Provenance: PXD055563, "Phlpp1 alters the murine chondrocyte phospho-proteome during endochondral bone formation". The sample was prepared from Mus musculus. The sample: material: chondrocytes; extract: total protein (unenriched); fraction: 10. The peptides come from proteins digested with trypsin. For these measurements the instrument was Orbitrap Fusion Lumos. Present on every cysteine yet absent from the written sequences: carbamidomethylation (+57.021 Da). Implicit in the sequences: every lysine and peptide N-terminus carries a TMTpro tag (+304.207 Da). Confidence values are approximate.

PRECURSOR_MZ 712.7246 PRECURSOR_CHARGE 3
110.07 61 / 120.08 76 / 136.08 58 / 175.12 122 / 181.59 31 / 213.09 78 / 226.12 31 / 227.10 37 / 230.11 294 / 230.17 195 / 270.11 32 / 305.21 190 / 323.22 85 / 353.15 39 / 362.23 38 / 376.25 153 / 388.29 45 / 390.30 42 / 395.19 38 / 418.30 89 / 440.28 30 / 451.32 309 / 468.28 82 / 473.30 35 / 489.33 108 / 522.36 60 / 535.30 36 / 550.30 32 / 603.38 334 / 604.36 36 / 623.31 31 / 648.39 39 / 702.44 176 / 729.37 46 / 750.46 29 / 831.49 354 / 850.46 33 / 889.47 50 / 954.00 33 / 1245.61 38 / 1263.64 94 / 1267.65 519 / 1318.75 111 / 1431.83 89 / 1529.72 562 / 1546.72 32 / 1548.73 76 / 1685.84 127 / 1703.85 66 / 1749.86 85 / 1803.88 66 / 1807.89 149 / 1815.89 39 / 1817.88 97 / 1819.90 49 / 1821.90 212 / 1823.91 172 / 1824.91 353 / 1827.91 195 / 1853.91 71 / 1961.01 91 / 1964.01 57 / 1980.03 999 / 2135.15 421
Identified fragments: nothing assigned
Rank 1: none found